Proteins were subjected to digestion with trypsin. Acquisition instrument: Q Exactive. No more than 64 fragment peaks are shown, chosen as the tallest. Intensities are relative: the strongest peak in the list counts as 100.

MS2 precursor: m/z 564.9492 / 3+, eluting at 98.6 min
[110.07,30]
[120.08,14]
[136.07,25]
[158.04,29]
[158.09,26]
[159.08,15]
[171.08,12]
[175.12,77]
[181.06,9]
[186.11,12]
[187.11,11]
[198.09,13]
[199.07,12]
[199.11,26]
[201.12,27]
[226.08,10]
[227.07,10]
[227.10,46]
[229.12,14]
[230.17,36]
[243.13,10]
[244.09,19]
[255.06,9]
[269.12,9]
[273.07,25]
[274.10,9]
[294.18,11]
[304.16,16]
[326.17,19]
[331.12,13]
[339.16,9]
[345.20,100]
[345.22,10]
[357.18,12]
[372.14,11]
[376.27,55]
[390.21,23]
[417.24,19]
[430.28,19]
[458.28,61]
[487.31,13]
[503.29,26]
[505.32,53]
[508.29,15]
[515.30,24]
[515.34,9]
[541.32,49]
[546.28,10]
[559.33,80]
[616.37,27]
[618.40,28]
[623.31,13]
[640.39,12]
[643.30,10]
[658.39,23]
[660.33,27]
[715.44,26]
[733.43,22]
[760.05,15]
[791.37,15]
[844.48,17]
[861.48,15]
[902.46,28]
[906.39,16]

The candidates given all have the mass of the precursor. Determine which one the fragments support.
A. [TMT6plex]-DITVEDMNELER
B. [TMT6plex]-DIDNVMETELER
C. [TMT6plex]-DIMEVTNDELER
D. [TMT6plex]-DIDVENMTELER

Option A, [TMT6plex]-DITVEDMNELER. Matched b and y ion counts: 12 for A, 6 for B, 6 for C and 6 for D.

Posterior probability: 0.99
Matched peaks: y1-NH3 = 158.09, y1 = 175.12, whole tag = 230.17, y2 = 304.16, internal NEL-H2O = 339.16, b1 = 345.20, internal NEL = 357.18, y3 = 417.24, a2 = 430.28, b2 = 458.28, b3-H2O = 541.32, y4 = 546.28, b3 = 559.33, b4-H2O = 640.39, y5-NH3 = 643.30, b4 = 658.39, y5 = 660.33, y6 = 791.37, b6 = 902.46, y7 = 906.39